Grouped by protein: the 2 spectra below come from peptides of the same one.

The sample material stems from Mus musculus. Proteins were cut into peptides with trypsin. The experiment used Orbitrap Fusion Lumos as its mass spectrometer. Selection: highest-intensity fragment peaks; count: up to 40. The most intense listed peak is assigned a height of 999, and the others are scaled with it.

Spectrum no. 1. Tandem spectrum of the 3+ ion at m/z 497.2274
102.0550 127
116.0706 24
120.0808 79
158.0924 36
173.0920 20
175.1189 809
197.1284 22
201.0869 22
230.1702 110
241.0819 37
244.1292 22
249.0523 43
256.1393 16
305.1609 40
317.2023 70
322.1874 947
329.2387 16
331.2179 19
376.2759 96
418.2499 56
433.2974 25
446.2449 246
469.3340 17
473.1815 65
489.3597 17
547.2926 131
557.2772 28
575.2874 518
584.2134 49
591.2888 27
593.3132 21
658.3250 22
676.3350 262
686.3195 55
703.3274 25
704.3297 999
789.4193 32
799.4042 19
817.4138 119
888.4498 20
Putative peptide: [TMT6plex]-SEEELAEC[Trioxidation]FR
Est. probability: 90%
Fragment annotation:
102.0550 127 Imm-E
116.0706 24 unknown
120.0808 79 Imm-F
158.0924 36 y1-NH3+
173.0920 20 AE-CO internal
175.1189 809 y1+
197.1284 22 unknown
201.0869 22 AE internal
230.1702 110 cleaved tag
241.0819 37 unknown
244.1292 22 unknown
249.0523 43 unknown
256.1393 16 unknown
305.1609 40 y2-NH3+
317.2023 70 b1+
322.1874 947 y2+
329.2387 16 unknown
331.2179 19 unknown
376.2759 96 unknown
418.2499 56 a2+
433.2974 25 unknown
446.2449 246 b2+
469.3340 17 unknown
473.1815 65 y3+
489.3597 17 unknown
547.2926 131 a3+
557.2772 28 b3-H2O+
575.2874 518 b3+
584.2134 49 y4-H2O+
591.2888 27 unknown
593.3132 21 unknown
658.3250 22 unknown
676.3350 262 a4+
686.3195 55 b4-H2O+
703.3274 25 unknown
704.3297 999 b4+
789.4193 32 a5+
799.4042 19 b5-H2O+
817.4138 119 b5+
888.4498 20 b6+

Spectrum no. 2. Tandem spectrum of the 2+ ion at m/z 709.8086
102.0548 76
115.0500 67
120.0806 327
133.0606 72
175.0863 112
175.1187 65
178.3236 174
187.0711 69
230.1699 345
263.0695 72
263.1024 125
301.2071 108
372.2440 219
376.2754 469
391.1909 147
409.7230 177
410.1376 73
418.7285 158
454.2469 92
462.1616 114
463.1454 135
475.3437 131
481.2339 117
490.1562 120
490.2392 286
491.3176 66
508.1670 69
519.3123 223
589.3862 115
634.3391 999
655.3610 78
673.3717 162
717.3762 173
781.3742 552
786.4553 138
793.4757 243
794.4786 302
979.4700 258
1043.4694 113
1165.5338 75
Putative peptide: [TMT6plex]-AAFDM[Oxidation]FDADGGG
Est. probability: 99%
Fragment annotation:
102.0548 76 unknown
115.0500 67 y2-H2O+
120.0806 327 Imm-F
133.0606 72 y2+
175.0863 112 unknown
175.1187 65 unknown
178.3236 174 unknown
187.0711 69 unknown
230.1699 345 cleaved tag
263.0695 72 unknown
263.1024 125 unknown
301.2071 108 b1+
372.2440 219 b2+
376.2754 469 unknown
391.1909 147 unknown
409.7230 177 unknown
410.1376 73 FDM[Oxidation] internal
418.7285 158 unknown
454.2469 92 unknown
462.1616 114 unknown
463.1454 135 unknown
475.3437 131 unknown
481.2339 117 unknown
490.1562 120 unknown
490.2392 286 unknown
491.3176 66 a3+
508.1670 69 unknown
519.3123 223 b3+
589.3862 115 unknown
634.3391 999 b4+
655.3610 78 unknown
673.3717 162 unknown
717.3762 173 b5-CH4SO+
781.3742 552 b5+
786.4553 138 unknown
793.4757 243 unknown
794.4786 302 unknown
979.4700 258 b7-CH4SO+
1043.4694 113 b7+
1165.5338 75 b9-CH4SO+

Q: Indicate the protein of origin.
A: Troponin C, skeletal muscle (Tnnc2, P20801).

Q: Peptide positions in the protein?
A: AAFDMFDADGGG (22-33), SEEELAECFR (92-101).

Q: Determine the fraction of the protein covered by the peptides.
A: 22 of 160 amino acid residues (14%).